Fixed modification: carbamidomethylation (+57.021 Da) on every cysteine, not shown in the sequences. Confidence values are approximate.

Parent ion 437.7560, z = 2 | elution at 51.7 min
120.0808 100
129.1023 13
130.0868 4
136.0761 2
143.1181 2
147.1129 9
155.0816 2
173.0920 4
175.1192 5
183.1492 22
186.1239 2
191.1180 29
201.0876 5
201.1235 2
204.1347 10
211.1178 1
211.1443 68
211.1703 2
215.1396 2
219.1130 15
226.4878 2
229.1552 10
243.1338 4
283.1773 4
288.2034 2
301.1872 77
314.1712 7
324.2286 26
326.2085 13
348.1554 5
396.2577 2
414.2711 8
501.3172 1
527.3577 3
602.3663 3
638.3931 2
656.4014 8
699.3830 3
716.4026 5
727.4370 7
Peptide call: FAELLPGK
ID confidence: 0.99
Runners-up: none
Formula: C42H67N9O11
Theoretical neutral mass: 873.4960 Da
Precursor error: +1.6 ppm
Share of listed intensity explained: 89%
Backbone bonds with an ion: 7 of 7
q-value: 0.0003
Precursor neutral mass: 873.497 Da
What each peak is:
y1 147.1129
y2 204.1347
y3 301.1872
y4 414.2711
y5 527.3577
y6 656.4014
y7 727.4370
b2 219.1130
b3 348.1554
y1-H2O 129.1023
y1-NH3 130.0868
y2-H2O 186.1239
y3-H2O 283.1773
y4-H2O 396.2577
y6-H2O 638.3931
a2 191.1180
int. PG 155.0816
int. AE-CO 173.0920
int. LP-CO 183.1492
int. AE 201.0876
int. LP 211.1443
int. EL-CO 215.1396
int. EL 243.1338
int. AEL 314.1712
int. LLP 324.2286
immonium F 120.0808

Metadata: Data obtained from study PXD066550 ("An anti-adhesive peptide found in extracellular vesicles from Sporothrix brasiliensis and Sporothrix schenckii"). Sample source (organism): Sporothrix sp. Protein digestion was performed with trypsin. Instrument and fragmentation method: Orbitrap Exploris 480, HCD.